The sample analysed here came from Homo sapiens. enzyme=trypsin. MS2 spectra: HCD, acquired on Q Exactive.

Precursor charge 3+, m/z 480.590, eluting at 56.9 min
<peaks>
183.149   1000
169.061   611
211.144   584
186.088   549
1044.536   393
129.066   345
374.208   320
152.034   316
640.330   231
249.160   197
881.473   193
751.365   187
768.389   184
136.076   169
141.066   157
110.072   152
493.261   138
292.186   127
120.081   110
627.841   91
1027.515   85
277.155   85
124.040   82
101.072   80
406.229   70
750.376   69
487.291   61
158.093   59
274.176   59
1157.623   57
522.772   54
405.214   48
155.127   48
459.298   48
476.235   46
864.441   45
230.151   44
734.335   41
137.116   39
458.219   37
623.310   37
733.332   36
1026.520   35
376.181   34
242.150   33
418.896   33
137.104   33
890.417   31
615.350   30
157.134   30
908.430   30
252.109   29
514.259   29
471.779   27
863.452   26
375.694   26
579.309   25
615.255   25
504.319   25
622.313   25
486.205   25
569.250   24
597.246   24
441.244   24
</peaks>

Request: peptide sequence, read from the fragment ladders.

Precursor neutral mass is 1438.748 Da (m/z 480.590, charge state 3+).

Reading the y ions from the C-terminus, with water plus a proton (19.018) as the start:
y1 155.127: +136.109 = K(+8.01)
y2 292.186: +137.059 = H
y3 406.229: +114.043 = N
y4 493.261: +87.032 = S
y5 640.330: +147.069 = F
y6 768.389: +128.059 = Q
y7 881.473: +113.084 = L/I
y8 1044.536: +163.063 = Y
y9 1157.623: +113.087 = L/I
Subtract the last y ion from the whole peptide (MH+): 282.13 = an unread stretch

Sequence with mass gaps: [282.13 Da]LYLQFSNHK[Label:13C(6)15N(2)]. Each L may be isoleucine.

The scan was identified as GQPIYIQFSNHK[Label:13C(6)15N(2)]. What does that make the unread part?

The gap of 282.13 is GQP, calculated 282.133.
Whole peptide: calculated 1438.745 Da, measured 1438.748.

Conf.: 99%
Fragment assignments: 155.127 -> y1, 292.186 -> y2, 406.229 -> y3, 493.261 -> y4, 640.330 -> y5, 768.389 -> y6, 881.473 -> y7, 441.244 -> y7^2, 1044.536 -> y8, 522.772 -> y8^2, 1157.623 -> y9, 579.309 -> y9^2, 627.841 -> y10^2, 418.896 -> y10^3, 186.088 -> b2, 137.116 -> y1-H2O, 274.176 -> y2-H2O, 476.235 -> y4-NH3, 622.313 -> y5-H2O, 750.376 -> y6-H2O, 751.365 -> y6-NH3, 375.694 -> y6-H2O^2, 376.181 -> y6-NH3^2, 864.441 -> y7-NH3, 1026.520 -> y8-H2O, 1027.515 -> y8-NH3, 514.259 -> y8-NH3^2, 169.061 -> b2-NH3, 158.093 -> a2, 183.149 -> int PI-CO, 211.144 -> int PI, 242.150 -> int IQ, 249.160 -> int IY-CO, 252.109 -> int NH, 277.155 -> int IY, 374.208 -> int PIY, 405.214 -> int YIQ, 487.291 -> int PIYI, 615.350 -> int PIYIQ, 101.072 -> Q immonium, 110.072 -> H immonium, 120.081 -> F immonium, 136.076 -> Y immonium